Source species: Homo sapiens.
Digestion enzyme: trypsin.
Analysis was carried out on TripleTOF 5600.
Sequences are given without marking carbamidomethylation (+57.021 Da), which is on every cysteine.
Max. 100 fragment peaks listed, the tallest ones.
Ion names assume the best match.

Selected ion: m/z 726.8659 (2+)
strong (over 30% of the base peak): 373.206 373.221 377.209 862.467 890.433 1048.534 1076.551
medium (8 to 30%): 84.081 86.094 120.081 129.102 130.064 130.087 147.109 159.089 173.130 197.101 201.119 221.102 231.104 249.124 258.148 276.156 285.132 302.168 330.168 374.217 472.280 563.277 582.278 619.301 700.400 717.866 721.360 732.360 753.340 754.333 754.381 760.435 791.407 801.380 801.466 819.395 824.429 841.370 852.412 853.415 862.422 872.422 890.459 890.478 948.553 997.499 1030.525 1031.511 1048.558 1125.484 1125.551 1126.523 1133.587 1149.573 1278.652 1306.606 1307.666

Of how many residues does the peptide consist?
Length: 12 residues.

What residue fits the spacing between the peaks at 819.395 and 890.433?
Here the gap is 71.038, a match for alanine (A) with its residue mass of 71.037.

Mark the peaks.
276.156 y2 | 377.209 y3 | 563.277 y4 | 721.360 y6 | 732.360 b6 | 819.395 b7 | 890.433 b8 | 1306.606 b11 | 129.102 y1-H2O | 130.087 y1-NH3 | 258.148 y2-H2O | 197.101 b2-NH3 | 801.380 b7-H2O | 872.422 b8-H2O | 791.407 a7 | 717.866 prec-H2O++ | 330.168 ELS internal | 84.081 K-NH3 immonium | 86.094 L/I immonium | 120.081 F immonium | 159.089 W immonium

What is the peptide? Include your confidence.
{"GRFEELSAWTEK": "99%"}

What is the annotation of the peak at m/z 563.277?
m/z 563.277 is assigned as y4, that is, the last 4 residues (WTEK), charge 1+.